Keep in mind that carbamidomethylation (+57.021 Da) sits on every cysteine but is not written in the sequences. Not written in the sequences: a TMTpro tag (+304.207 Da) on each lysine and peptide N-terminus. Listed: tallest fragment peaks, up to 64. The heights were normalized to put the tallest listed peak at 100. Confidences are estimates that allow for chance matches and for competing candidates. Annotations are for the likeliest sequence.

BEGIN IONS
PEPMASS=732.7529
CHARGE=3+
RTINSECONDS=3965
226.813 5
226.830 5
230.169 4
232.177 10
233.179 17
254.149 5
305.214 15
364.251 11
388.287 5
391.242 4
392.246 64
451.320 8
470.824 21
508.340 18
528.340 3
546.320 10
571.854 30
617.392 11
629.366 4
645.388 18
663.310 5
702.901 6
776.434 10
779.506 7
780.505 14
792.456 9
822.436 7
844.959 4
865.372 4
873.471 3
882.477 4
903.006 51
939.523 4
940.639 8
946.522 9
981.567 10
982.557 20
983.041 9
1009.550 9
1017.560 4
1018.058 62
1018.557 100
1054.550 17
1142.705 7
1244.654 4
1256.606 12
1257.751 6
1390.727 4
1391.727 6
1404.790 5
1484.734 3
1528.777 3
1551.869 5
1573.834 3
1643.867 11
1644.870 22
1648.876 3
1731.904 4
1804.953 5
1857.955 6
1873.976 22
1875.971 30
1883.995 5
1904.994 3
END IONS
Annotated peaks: internal PGV at 254.15, tag ion at 305.21, a_1 at 364.25, b_1 at 392.25, y_1 at 451.32, y_3 2+ at 470.82, y_2 at 508.34, y_4 2+ at 528.34, b_3 at 546.32, y_5 2+ at 571.85, a_4 at 617.39, y_6 2+ at 629.37, b_4 at 645.39, internal PGVFFD at 663.31, y_7 2+ at 702.90, y_8 2+ at 776.43, b_5 at 792.46, b_10 2+ at 844.96, b_11 2+ at 873.47, y_11 2+ at 903.01, b_6 at 939.52, y_3 at 940.64, b_7 at 1054.55, y_5 at 1142.71, b_9 at 1256.61, y_7 at 1404.79, y_8 at 1551.87
Assignment: SPGVFFDSDKGK
Conf.: 99%
Formula: C82[13C]21H161N17[15N]6O28; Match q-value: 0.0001; Order not shown by the fragments: P2-G3

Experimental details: The digestion used trypsin. MS used: Orbitrap Fusion Lumos.